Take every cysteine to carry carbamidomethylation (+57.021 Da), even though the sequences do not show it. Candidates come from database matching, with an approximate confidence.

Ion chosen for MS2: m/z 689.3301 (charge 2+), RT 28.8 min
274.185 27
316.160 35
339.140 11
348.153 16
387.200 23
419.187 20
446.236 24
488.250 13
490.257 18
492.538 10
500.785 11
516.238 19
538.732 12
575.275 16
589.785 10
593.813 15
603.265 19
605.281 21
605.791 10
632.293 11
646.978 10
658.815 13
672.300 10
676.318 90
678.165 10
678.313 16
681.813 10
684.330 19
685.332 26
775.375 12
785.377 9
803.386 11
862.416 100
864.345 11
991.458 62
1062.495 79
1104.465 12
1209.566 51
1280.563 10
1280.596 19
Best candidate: PAFAESVTEGDVR, 99%
Precursor mass error: -8.4 ppm; Backbone bonds with an ion: 10 of 12; Specificity: one end was not made by the enzyme
Ions assigned:
274.185 27 y2
316.160 35 b3
339.140 11 ?
348.153 16 int FAE
387.200 23 b4
419.187 20 int AFAE
446.236 24 y4
488.250 13 ?
490.257 18 ?
492.538 10 ?
500.785 11 ?
516.238 19 b5
538.732 12 ?
575.275 16 y5
589.785 10 ?
593.813 15 ?
603.265 19 b6
605.281 21 y11(2+)
605.791 10 ?
632.293 11 y12-NH3(2+)
646.978 10 ?
658.815 13 ?
672.300 10 ?
676.318 90 y6
678.165 10 ?
678.313 16 ?
681.813 10 ?
684.330 19 b7-H2O
685.332 26 ?
775.375 12 y7
785.377 9 b8-H2O
803.386 11 b8
862.416 100 y8
864.345 11 ?
991.458 62 y9
1062.495 79 y10
1104.465 12 b11
1209.566 51 y11
1280.563 10 ?
1280.596 19 y12

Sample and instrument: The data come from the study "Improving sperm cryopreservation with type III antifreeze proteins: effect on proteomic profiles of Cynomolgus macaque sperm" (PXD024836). The sample: organism: Macaca fascicularis; material: sperm. The sample was digested using trypsin. MS instrument: timsTOF Pro.